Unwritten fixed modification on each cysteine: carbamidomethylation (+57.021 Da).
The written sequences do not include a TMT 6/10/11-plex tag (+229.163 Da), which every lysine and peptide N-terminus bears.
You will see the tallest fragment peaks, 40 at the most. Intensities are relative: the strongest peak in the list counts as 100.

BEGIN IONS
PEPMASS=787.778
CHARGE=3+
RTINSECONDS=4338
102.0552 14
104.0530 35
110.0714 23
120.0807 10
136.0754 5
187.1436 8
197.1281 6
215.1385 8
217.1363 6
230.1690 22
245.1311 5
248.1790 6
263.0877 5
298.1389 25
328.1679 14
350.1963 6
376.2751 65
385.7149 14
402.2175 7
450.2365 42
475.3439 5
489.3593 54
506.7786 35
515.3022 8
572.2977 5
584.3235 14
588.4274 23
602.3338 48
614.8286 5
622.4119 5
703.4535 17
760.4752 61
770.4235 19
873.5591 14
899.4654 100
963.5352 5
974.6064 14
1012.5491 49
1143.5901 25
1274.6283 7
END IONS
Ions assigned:
376.28: y1
489.36: y2
588.43: y3
703.45: y4
760.48: y5
873.56: y6
974.61: y7
402.22: b2
515.30: b3
602.33: b4
770.42: b6
899.47: b7
1012.55: b8
1143.59: b9
1274.63: b10
584.32: b4-H2O
187.14: internal LT-CO
197.13: internal LT-H2O
215.14: internal LT
217.14: internal LM-CO
245.13: internal LM
263.09: internal MM
298.14: internal PAE
102.06: E immonium
104.05: M immonium
230.17: tag ion
Proposed sequence: GDLSPAELMMLTIGDVIK
Probability correct: 0.99
Elemental formula: C99[13C]8H183N21[15N]2O31S2 | Calculated mass: 2360.3101 Da | Intensity explained: 78% | Cleavages seen: 15 of 17 | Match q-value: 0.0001 | Protein: Elongator complex protein 3 (ELP3, Q9H9T3)

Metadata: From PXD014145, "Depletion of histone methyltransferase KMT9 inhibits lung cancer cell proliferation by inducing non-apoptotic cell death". Organism of origin: Homo sapiens. Sample conditions: strain: A549; material: cells; time: 3 days after transfection; medium: DMEM with 10% fetal calf serum; mixed conditions: siControl and siKMT9alpha knock-down, 4 replicates each. The proteins were cleaved with trypsin. Spectra were recorded on Q Exactive using HCD fragmentation.